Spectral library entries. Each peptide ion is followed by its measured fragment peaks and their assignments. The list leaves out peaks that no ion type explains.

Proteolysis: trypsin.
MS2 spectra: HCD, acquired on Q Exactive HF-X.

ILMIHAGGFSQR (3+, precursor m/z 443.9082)
430.211|100 y8^2+
722.355|88 y7
110.071|71 immonium H
120.081|66 immonium F
651.319|64 y6
199.180|59 a2
608.814|28 y11^2+
859.414|24 y8
175.119|22 y1
382.189|22 internal-MIH
552.273|21 y10^2+
227.175|18 b2
486.752|17 y9^2+
104.053|17 immonium M
594.300|9 y5
Match probability: 0.99

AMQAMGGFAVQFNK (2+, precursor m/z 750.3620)
129.102|100 y1-H2O
120.081|97 immonium F
967.502|65 y9
331.143|63 b3
175.090|41 a2
402.180|41 b4
261.158|37 y2
1098.537|35 y10
408.225|33 y3
147.113|33 y1
203.084|28 b2
536.284|28 y4
519.259|27 y4-NH3
706.390|22 y6
130.086|22 y1-NH3
200.103|20 internal-QA
1169.568|18 y11
635.345|18 y5
910.468|15 y8
333.155|15 internal-GGFA
104.053|14 immonium M
260.105|11 internal-MQ
853.460|9 y7
172.109|9 internal-QA-CO
171.113|9 internal-AV
276.136|8 internal-QF
950.455|8 y9-NH3
Match probability: 0.99

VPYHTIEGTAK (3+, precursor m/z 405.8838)
136.076|100 immonium Y
129.102|64 y1-H2O
86.097|43 immonium L/I
147.113|39 y1
110.071|39 immonium H
130.086|20 y1-NH3
428.729|20 y8^2+
719.398|18 y7
419.725|16 y8-H2O^2+
558.785|15 y10^2+
505.260|13 y5
856.449|9 y8
197.129|9 b2
618.344|7 y6
102.055|7 immonium E
372.862|7 y10^3+
501.256|7 y9-H2O^2+
218.150|7 y2
398.182|6 internal-PYH
510.261|6 y9^2+
201.124|6 y2-NH3
Match probability: 0.99

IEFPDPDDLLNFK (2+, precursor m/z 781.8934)
243.133|100 b2
120.081|67 immonium F
961.498|56 y8
215.139|43 a2
1173.571|35 y10
660.825|18 y11^2+
587.293|18 y10^2+
481.252|16 y8^2+
147.113|16 y1
129.102|13 y1-H2O
360.154|11 internal-FPD
1076.518|11 y9
408.223|10 y3
634.385|9 y5
130.086|9 y1-NH3
390.201|7 b3
225.122|7 b2-H2O
294.181|7 y2
521.309|7 y4
749.415|5 y6
391.197|5 y3-NH3
Match probability: 0.99

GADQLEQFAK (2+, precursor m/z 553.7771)
86.097|100 immonium L/I
129.102|40 y1-H2O
101.071|38 a2
244.092|34 b3
120.081|34 immonium F
147.113|29 y1
129.066|26 b2
84.081|25 immonium K-NH3
735.402|22 y6
622.319|18 y5
130.086|17 y1-NH3
84.045|13 immonium E-H2O
218.150|12 y2
365.219|11 y3
102.055|10 immonium E
88.040|9 immonium D
493.276|8 y4
201.124|7 y2-NH3
200.140|6 y2-H2O
159.076|6 internal-AD-CO
226.082|6 b3-H2O
978.480|5 y8
187.072|5 internal-AD
371.192|4 internal-QLE
476.253|4 y4-NH3
245.099|4 b3 iso1
Match probability: 0.99

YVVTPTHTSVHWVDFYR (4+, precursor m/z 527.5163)
235.144|100 a2
159.091|59 immonium W
699.349|39 y5
885.428|38 y6
485.248|31 y3
822.898|28 y13^2+
600.275|27 y4
548.936|26 y13^3+
723.848|24 y11^2+
263.138|23 b2
175.119|21 y1
1022.475|14 y7
1309.608|13 y10
655.328|12 y10^2+
714.839|12 y11-H2O^2+
1208.580|12 y9
511.751|11 y7^2+
Match probability: 0.99